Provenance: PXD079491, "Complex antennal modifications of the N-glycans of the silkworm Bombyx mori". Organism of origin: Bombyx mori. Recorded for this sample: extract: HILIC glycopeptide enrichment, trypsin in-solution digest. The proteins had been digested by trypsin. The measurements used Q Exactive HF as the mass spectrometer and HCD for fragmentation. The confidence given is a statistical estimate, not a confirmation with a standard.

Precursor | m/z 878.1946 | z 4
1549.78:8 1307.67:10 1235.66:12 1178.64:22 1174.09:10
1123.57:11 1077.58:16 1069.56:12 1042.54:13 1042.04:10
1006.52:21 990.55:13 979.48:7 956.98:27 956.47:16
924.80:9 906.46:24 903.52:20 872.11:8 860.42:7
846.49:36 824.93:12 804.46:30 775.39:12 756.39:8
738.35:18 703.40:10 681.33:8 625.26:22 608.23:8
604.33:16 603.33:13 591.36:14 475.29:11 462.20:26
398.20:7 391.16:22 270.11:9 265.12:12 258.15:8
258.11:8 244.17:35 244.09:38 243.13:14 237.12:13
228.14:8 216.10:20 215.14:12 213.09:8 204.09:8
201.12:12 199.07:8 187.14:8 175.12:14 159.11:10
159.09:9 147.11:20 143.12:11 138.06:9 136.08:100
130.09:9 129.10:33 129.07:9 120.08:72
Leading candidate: (+57.02)-GEFAYIGPDGVTYAVTYVANEGGFQPSAPHIPK (leaning, 70%) / something unlisted (doubtful, 30%)
Precursor neutral mass: 3508.749 Da
Explained peaks: 147.11 y1, 244.17 y2, 591.36 y5, 846.49 y8, 1178.64 y11, 1235.66 y12, 1549.78 y15, 775.39 y15^2, 824.93 y16^2, 906.46 y17^2, 956.98 y18^2, 1006.52 y19^2, 1042.04 y20^2, 1123.57 y21^2, 1174.09 y22^2, 924.80 y27^3, 244.09 b2, 391.16 b3, 462.20 b4, 625.26 b5, 738.35 b6, 129.10 y1-18, 130.09 y1-17, 216.10 a2, 201.12 int. VT, 213.09 int. PD, 237.12 int. TY-28, 258.15 int. GVT, 265.12 int. TY, 270.11 int. GPD, 603.33 int. PSAPHI, 120.08 immonium F, 136.08 immonium Y, 1042.54 y20^2 13C